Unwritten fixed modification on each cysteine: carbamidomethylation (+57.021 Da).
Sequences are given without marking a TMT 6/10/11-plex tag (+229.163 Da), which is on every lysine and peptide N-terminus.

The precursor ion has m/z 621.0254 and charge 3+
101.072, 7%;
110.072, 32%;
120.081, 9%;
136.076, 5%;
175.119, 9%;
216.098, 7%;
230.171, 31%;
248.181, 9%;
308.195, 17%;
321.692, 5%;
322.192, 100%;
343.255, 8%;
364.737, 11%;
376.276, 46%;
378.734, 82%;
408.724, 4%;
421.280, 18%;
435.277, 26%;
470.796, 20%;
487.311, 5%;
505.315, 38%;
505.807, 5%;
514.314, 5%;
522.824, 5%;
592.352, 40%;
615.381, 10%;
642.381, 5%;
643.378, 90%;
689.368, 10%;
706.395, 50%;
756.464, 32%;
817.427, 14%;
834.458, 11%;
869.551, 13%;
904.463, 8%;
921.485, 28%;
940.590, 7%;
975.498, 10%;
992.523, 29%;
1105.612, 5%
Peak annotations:
376.276,y1
505.315,y2
592.352,y3
706.395,y4
834.458,y5
921.485,y6
992.523,y7
1105.612,y8
343.255,b1
643.378,b3
322.192,b3++
756.464,b4
378.734,b4++
869.551,b5
435.277,b5++
940.590,b6
470.796,b6++
514.314,b7++
487.311,y2-H2O
689.368,y4-NH3
817.427,y5-NH3
408.724,y5-H2O++
904.463,y6-NH3
975.498,y7-NH3
615.381,a3
216.098,int(SQ)
101.072,immonium Q
110.072,immonium H
136.076,immonium Y
230.171,tag ion
First choice: LYHLIASQNSEK (99%)
PTMs: only the fixed ones; Elemental formula: C78[13C]8H139N19[15N]2O24; Theoretical neutral mass: 1860.0511 Da; Explained intensity: 89%; Bonds covered: 10 of 11; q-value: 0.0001; From protein: Serpin family A member 4 (Serpina4, A0ABK0LIE8); Position in protein: 89-100; Species: Rattus norvegicus; Observed mass: 1860.054 Da

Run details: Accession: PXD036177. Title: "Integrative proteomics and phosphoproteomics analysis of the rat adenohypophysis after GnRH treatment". The sample is from Rattus norvegicus. The sample: material: adenohypophysis; multiplexed conditions: negative control and GnRH (gonadorelin) treated. Protease: trypsin. Instrument: Q Exactive HF (fragmentation by HCD).